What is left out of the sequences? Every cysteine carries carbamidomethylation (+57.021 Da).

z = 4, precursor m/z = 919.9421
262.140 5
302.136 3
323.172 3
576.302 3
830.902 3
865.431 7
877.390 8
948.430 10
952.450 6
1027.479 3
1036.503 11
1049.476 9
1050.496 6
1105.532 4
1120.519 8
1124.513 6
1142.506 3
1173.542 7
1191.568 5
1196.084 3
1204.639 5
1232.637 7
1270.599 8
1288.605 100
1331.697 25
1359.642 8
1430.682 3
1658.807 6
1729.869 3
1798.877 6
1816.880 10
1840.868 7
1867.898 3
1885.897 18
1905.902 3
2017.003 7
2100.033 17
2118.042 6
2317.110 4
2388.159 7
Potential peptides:
  ILDGAEGKDHPVVPDDASSLTEAAPAATAADDKADDK 0.99
Monoisotopic mass: 3675.7388 Da
Precursor error: +0.1 ppm
Bond coverage: 19 of 36
Taxon: Streptomyces rimosus
Measured neutral mass: 3675.739 Da
Stretches of unproven order: I1-H10, P11-V12, P14-D16, A30-D32, K33-D35, D36-K37
Matched peaks: 1288.605: y13+, 1331.697: b13+, 1885.897: b19-H2O+, 2100.033: b21-H2O+, 1036.503: b10+, 948.430: y9+, 1816.880: b18+, 1049.476: y10+, 1270.599: y13-H2O+, 877.390: y8+, 1359.642: y14+, 1120.519: y11+, 1232.637: b12+, 2017.003: b20+, 1173.542: y24++, 865.431: b17++, 1798.877: b18-H2O+, 2118.042: b21+, 952.450: b19++, 1658.807: b16+, 262.140: y2+, 1191.568: y12+, 1204.639: a12+, 576.302: y5+, 1430.682: y15+, 1729.869: b17+, 830.902: y17++, 302.136: internal-TEA

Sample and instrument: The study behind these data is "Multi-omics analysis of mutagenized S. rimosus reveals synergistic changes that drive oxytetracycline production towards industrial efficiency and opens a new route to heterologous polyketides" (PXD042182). The sample under study is from Streptomyces rimosus subsp. rimosus. Sample conditions: material: cells. enzyme=trypsin. Acquisition was done on Q Exactive HF. The peak lists were processed by MaxQuant, which moves fragments of known charge to their 1+ m/z.